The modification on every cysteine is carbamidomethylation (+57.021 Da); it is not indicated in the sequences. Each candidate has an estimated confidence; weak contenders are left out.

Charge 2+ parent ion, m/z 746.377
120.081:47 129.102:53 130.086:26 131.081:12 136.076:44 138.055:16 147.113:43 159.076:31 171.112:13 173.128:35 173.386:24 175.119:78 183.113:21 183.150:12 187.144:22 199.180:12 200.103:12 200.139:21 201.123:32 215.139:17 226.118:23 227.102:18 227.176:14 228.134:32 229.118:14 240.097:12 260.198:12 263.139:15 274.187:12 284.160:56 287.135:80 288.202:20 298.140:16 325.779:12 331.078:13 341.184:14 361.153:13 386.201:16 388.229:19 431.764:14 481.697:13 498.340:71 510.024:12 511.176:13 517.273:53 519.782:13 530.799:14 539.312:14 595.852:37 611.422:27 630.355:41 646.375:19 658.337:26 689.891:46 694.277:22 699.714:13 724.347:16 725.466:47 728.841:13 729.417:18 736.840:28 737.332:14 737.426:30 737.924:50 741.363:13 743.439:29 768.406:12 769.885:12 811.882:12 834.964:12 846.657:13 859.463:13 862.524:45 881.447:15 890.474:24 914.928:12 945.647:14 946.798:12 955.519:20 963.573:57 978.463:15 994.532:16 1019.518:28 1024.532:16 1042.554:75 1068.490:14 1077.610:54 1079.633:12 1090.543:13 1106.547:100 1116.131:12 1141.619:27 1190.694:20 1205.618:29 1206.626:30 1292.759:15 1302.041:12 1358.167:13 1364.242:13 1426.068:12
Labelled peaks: 175.119 (y(1)), 274.187 (y(2)), 388.229 (y(3)), 517.273 (y(4)), 630.355 (y(5)), 743.439 (y(6)), 890.474 (y(7)), 1019.518 (y(8)), 1106.547 (y(9)), 1205.618 (y(10)), 159.076 (b(2)), 287.135 (b(3)), 386.201 (b(4)), 955.519 (y(8)-CH4SO), 1042.554 (y(9)-CH4SO), 1141.619 (y(10)-CH4SO), 658.337 (y(11)-H2O++), 131.081 (a(2)), 1206.626 (y(10) 13C)
Proposed sequence: SAQVSEM(ox)ILENVR (confidence 99%)
Mods: oxidation on M7
Calculated monoisotopic mass: 1490.7399 Da
Intensity explained: 29%
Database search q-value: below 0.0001
Stretches of unproven order: S1-A2

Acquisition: Proteins were cut into peptides with trypsin. The measurements used Orbitrap Fusion as the mass spectrometer and HCD for fragmentation.